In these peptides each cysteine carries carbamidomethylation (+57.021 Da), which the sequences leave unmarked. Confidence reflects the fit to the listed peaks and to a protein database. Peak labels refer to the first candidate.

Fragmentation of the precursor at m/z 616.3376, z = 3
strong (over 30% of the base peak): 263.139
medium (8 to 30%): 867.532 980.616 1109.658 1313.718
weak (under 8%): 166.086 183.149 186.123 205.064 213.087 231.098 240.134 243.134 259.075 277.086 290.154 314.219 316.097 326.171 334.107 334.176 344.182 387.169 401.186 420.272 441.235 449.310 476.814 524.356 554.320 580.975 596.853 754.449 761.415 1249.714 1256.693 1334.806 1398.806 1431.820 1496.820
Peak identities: {"166.09": "y1", "263.14": "y2", "334.18": "y3", "186.12": "b2", "314.22": "b3", "524.36": "b5", "754.45": "b7", "867.53": "b8", "980.62": "b9", "1109.66": "b10", "1256.69": "b11", "1313.72": "b12", "1249.71": "b12-64", "205.06": "M[+15.9949]G internal", "213.09": "TE-18 internal", "231.10": "TE internal", "243.13": "EI internal", "259.08": "EM[+15.9949]-18 internal", "277.09": "EM[+15.9949] internal", "316.10": "EM[+15.9949]G-18 internal", "326.17": "ITE-18 internal", "334.11": "EM[+15.9949]G internal", "344.18": "ITE internal", "441.24": "PITE internal", "554.32": "PITEI internal"}
Possible peptides:
  KGKPITEIIEM[+15.9949]GISAPF (almost certain, 99%)
Molecular formula: C84H139N19O25S
Theoretical neutral mass: 1845.9910 Da
Precursor error: -0.0 ppm
Intensity explained: 83%
Bonds covered: 12 of 16
Taxon: Caenorhabditis elegans
Precursor neutral mass: 1845.991 Da
Residues whose order the peaks leave open: K1-G2, P4-I5, T6-E7, I13-S14

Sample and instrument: Material from Caenorhabditis elegans was analysed. Sample conditions: strain: syp-4::ha(ie29); gfp::cosa-1(meIs8); genotype: HA-tagged SYP-4, GFP-tagged COSA-1; material: meiotic nuclei from germline; time: young adult (48 hours after L1); medium: peptone-enriched nematode growth medium with E. coli OP50; treatment: bait: anti-HA antibody (SYP-4::HA); extract: anti-HA immunoprecipitation, in-gel digestion. Digestion of the proteins employed chymotrypsin.